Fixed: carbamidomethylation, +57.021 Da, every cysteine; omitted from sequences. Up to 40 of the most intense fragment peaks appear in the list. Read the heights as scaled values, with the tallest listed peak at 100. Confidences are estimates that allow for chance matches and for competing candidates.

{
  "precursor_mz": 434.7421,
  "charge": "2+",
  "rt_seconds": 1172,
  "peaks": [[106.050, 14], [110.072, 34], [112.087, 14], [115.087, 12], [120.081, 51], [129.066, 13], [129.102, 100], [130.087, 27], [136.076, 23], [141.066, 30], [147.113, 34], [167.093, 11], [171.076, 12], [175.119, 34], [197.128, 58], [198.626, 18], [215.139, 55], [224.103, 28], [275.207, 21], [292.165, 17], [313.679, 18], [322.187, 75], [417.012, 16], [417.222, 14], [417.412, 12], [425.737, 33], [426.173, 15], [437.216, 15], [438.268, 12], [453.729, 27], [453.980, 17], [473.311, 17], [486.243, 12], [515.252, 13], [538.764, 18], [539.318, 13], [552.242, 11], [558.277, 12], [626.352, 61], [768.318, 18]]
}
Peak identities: y1-H2O = 129.10 | y1-NH3 = 130.09 | Y immonium = 136.08 | y1 = 147.11 | a2 = 215.14 | y2 = 275.21 | y5++ = 313.68 | precursor-H2O++ = 425.74 | y3 = 438.27 | y4 = 539.32 | y5 = 626.35
Matches: {"EISTYKK": "confident, 98%"}
Molecular formula: C39H65N9O13
Precursor mass error: -0.6 ppm
Share of listed intensity explained: 38%
Bonds covered: 5 of 6
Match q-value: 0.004
Measured neutral mass: 867.470 Da

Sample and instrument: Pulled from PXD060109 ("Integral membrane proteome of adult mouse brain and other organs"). organism=Mus musculus. Sample details: genotype: wild type; material: bladder; extract: integral membrane fraction (carbonate-extracted); time: adult. Proteolysis: trypsin.